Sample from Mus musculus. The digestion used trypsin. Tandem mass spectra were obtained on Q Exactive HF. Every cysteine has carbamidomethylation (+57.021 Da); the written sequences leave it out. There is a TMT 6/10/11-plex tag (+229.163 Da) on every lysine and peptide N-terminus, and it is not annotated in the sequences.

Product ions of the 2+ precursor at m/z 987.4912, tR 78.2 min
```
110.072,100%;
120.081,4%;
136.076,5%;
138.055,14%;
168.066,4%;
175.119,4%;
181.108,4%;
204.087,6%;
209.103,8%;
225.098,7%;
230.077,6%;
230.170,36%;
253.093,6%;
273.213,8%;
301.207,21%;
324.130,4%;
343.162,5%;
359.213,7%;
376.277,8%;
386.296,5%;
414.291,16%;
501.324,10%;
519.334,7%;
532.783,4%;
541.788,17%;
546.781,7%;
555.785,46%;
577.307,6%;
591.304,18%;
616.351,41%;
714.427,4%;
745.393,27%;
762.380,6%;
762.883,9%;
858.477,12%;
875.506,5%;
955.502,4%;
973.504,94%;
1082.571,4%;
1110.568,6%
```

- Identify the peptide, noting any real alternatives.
  AISDELDHALNDMTSI
Probability correct: 0.99

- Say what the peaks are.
  Imm-H at 110.072; internal-HA-CO at 181.108; internal-HA at 209.103; internal-DH-CO at 225.098; internal-ND at 230.077; cleaved tag at 230.170; internal-DH at 253.093; a1 at 273.213; b1 at 301.207; internal-DHA at 324.130; internal-LND at 343.162; a2 at 386.296; b2 at 414.291; b3 at 501.324; b8-H2O++ at 546.781; b8++ at 555.785; b9++ at 591.304; b4 at 616.351; b5 at 745.393; b12++ at 762.380; b12++ isotope at 762.883; b6 at 858.477; b7-H2O at 955.502; b7 at 973.504; a8 at 1082.571; b8 at 1110.568

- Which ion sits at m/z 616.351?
  The ion at m/z 616.351 is b4, corresponding to the first 4 residues (AISD), charge 1+.

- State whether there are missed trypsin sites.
  There are none.